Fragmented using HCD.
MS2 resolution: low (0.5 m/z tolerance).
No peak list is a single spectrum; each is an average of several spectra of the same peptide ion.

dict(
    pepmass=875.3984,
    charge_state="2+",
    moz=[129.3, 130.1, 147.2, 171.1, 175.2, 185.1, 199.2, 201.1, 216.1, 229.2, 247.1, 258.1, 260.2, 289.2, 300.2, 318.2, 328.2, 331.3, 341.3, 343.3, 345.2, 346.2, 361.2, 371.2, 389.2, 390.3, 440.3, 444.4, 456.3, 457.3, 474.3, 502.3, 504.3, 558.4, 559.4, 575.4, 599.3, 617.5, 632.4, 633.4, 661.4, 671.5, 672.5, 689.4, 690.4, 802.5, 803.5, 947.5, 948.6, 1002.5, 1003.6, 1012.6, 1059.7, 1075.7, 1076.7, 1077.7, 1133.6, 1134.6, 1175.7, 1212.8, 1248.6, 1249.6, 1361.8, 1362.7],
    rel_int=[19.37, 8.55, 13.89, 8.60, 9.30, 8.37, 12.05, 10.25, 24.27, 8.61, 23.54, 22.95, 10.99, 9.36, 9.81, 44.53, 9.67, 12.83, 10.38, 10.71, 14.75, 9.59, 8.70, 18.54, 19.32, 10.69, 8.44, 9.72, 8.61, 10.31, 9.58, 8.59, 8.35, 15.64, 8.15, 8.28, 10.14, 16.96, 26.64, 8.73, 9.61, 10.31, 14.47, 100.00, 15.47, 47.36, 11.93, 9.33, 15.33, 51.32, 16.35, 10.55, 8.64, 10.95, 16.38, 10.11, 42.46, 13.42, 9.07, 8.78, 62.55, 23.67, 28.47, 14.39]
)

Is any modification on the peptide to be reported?
No, nothing to report.

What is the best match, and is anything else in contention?
#1 MDAALDMEALGGNATGGR	99%

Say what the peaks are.
689.4 y8, 1248.6 y13, 1002.5 y11, 802.5 y9, 318.2 b3, 1133.6 y12, 1361.8 y14, 632.4 y7, 1249.6 y13 iso1, 247.1 b2, 389.2 b4, 371.2 b4-18, 617.5 b6, 1003.6 y11 iso1, 558.4 y6-17 or y12-18^2, 690.4 y8 iso1, 948.6 b9, 1362.7 y14 iso1, 1134.6 y12 iso1, 803.5 y9 iso1, 390.3 y4, 599.3 b6-18, 300.2 b3-18, 474.3 a5, 289.2 y3, 175.2 y1, 1175.7 b12, 633.4 y7 iso1, 361.2 a4, 229.2 b2-18, 502.3 b5, 575.4 y6

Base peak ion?
m/z 689.4 is identified as y8, representing the last 8 residues (GGNATGGR), charge 1+.

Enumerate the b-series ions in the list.
b2, b3, b4, b5, b6, b9 and b12.

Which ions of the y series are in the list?
y1, y3, y4, y6, y7, y8, y9, y11, y12, y13 and y14.

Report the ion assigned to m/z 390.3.
At m/z 390.3 the ion is y4, which denotes the last 4 residues (TGGR), charge 1+.